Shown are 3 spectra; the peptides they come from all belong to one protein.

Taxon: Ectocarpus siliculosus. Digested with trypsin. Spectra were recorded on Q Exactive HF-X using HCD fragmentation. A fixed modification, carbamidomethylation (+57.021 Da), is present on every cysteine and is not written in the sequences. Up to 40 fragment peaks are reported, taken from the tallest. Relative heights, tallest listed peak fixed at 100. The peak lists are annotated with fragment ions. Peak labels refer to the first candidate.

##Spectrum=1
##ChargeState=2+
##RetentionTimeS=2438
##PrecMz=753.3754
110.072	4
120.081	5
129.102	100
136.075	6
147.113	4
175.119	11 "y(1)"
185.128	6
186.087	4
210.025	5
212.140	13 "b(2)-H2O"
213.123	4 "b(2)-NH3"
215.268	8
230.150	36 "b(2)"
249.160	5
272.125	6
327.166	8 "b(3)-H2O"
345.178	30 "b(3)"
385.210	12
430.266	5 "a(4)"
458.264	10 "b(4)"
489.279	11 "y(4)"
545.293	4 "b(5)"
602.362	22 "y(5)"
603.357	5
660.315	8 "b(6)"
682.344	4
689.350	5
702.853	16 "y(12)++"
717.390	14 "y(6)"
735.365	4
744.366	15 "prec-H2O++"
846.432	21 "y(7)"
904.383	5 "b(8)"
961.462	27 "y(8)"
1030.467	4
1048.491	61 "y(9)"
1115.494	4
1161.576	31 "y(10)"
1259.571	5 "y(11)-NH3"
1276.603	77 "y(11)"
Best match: TKDLSDEDISNLR
Assignment confidence: 99%

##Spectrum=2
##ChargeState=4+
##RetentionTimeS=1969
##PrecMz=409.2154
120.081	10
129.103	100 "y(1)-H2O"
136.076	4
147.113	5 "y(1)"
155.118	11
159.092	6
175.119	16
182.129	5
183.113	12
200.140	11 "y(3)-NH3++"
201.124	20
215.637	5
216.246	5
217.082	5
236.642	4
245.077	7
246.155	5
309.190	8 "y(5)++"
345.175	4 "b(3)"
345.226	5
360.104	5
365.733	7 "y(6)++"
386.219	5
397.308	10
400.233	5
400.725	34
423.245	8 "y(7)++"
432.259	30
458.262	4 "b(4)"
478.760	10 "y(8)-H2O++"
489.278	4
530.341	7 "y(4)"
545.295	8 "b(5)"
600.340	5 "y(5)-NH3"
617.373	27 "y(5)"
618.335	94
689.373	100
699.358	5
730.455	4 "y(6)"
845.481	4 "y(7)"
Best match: TKDLSDEDISNLRK
Assignment confidence: 99%

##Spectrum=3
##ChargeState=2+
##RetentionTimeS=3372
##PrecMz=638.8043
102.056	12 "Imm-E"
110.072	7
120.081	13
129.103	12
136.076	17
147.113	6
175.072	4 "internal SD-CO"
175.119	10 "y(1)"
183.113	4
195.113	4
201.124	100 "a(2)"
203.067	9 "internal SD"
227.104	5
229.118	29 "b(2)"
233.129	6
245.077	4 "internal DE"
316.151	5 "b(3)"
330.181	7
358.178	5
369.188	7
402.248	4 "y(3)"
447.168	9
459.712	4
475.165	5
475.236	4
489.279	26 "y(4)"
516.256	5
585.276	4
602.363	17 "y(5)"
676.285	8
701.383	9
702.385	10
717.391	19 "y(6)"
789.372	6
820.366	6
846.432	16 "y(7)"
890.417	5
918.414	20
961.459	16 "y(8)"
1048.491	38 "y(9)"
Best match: DLSDEDISNLR
Assignment confidence: 99%

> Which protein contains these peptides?
Small ribosomal subunit protein uS13c (rps13, D1J733).

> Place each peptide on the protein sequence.
TKDLSDEDISNLR (49-61), TKDLSDEDISNLRK (49-62), DLSDEDISNLR (51-61).

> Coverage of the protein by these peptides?
Of 126 residues, they cover 14 (11%).